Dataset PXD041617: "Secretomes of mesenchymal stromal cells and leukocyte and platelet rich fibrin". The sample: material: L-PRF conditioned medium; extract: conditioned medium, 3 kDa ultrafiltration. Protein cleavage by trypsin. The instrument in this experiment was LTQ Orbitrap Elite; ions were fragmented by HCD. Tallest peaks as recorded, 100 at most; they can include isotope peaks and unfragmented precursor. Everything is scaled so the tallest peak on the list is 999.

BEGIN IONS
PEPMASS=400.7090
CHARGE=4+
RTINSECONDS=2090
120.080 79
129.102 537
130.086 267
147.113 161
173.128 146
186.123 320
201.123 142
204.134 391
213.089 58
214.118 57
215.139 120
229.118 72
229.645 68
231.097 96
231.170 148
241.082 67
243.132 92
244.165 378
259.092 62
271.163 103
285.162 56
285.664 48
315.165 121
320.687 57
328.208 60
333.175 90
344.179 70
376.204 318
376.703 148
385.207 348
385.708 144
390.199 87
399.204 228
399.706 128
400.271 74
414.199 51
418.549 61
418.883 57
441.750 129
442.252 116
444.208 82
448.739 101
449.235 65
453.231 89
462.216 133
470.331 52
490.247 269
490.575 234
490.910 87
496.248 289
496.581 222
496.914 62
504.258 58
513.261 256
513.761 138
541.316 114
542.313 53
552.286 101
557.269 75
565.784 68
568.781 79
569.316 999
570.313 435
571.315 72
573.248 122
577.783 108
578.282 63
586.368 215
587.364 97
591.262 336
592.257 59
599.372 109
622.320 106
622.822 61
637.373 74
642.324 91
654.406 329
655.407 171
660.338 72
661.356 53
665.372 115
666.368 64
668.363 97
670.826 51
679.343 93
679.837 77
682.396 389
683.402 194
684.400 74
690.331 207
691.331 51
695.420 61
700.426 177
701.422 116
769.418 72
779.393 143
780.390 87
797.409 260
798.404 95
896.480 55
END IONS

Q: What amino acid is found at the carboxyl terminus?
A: K (lysine).

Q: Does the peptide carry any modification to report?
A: No, none.

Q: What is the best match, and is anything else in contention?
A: LENLRFHVEEEGK
Chance of being right: 99%

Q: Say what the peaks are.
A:
ion	m/z
Imm-F	120.080
y1-H2O	129.102
y1-NH3	130.086
y1	147.113
y2-H2O	186.123
y2	204.134
a2	215.139
b2	243.132
y3-H2O	315.165
y3	333.175
y7++	414.199
y4-H2O	444.208
y11+++	453.231
y4	462.216
y12+++	496.248
y12+++ iso1	496.581
y12+++ iso2	496.914
y9-NH3++	557.269
y9++	565.784
y5-H2O	573.248
y5	591.262
y10++	622.320
y10++ iso1	622.822
y11-NH3++	670.826
y11++	679.343
y6	690.331
y6 iso1	691.331